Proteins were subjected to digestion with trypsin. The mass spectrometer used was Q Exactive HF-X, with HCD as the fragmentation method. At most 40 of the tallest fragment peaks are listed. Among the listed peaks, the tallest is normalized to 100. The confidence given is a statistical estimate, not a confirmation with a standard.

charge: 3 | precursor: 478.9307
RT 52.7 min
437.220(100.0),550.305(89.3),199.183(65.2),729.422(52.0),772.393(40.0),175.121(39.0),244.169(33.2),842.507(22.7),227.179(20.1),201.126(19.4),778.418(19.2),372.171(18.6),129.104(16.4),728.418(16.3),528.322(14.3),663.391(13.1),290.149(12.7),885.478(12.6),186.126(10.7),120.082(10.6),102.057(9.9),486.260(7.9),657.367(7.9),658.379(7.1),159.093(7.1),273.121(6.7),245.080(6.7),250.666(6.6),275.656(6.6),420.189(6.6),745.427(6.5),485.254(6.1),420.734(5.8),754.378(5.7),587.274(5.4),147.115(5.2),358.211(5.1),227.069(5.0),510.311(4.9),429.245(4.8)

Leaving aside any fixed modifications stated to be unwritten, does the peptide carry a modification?
No modifications to list.

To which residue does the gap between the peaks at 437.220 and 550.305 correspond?
The spacing of 113.085 matches leucine or isoleucine (L/I), whose residue mass is 113.084.

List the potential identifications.
GKTAGLEDIIFDR - 0.99

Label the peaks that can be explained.
E immonium (102.057) | F immonium (120.082) | y1 (175.121) | b2 (186.126) | int. II-CO (199.183) | int. ED-H2O (227.069) | int. II (227.179) | int. ED (245.080) | y2-NH3 (273.121) | y4^2 (275.656) | y2 (290.149) | b4 (358.211) | y3-NH3 (420.189) | y3 (437.220) | b6-H2O (510.311) | b6 (528.322) | y4 (550.305) | b7 (657.367) | y5 (663.391) | b8-H2O (754.378) | b8 (772.393) | y6 (778.418) | b9 (885.478)

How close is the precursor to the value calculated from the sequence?
m/z (calc) = 478.9244; error = +13.1 ppm.

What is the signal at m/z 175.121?
m/z 175.121 is labelled y1, which refers to the last residue (R), charge 1+.

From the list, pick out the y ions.
y1, y2, y3, y4, y5 and y6.